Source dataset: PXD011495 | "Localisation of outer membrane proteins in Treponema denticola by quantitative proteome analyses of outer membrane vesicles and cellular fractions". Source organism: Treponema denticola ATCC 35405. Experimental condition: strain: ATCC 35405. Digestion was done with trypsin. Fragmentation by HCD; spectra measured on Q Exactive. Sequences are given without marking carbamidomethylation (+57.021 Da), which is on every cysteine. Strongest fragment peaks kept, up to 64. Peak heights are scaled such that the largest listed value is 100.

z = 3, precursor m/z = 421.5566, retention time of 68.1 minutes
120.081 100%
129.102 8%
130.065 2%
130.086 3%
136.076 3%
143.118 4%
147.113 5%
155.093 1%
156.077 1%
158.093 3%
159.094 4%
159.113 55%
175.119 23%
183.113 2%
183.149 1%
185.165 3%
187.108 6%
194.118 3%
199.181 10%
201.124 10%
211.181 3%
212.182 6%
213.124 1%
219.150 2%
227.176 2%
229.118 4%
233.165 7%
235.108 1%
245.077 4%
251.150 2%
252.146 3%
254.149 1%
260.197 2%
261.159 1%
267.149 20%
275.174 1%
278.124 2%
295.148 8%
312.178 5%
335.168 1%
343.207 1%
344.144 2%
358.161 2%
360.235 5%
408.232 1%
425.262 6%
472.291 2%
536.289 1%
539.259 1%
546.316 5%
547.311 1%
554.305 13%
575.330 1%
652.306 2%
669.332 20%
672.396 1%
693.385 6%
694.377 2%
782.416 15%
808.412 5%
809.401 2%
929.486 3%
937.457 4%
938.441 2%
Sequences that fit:
* SVFFIDEIHR [99%]
Formula: C59H87N15O16; Theoretical neutral mass: 1261.6455 Da; Matched intensity: 68%; Cleavages seen: 8 of 9; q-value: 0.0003; Source protein: Holliday junction branch migration complex subunit RuvB (ruvB, P61538); Protein positions: 107-116; Protein's organism: Treponema denticola; Observed mass: 1261.648 Da; Order not shown by the fragments: S1-V2
Marked peaks: 120.081 -> imm F, 158.093 -> y1-NH3, 159.113 -> a2, 175.119 -> y1, 187.108 -> b2, 201.124 -> int(ID-CO), 229.118 -> int(ID), 233.165 -> int(FI-CO), 245.077 -> int(DE), 251.150 -> int(IH), 261.159 -> int(FI), 295.148 -> y2-NH3, 312.178 -> y2, 335.168 -> y5 2+, 358.161 -> int(IDE), 408.232 -> y3-NH3, 425.262 -> y3, 536.289 -> y4-H2O, 554.305 -> y4, 652.306 -> y5-NH3, 669.332 -> y5, 782.416 -> y6, 929.486 -> y7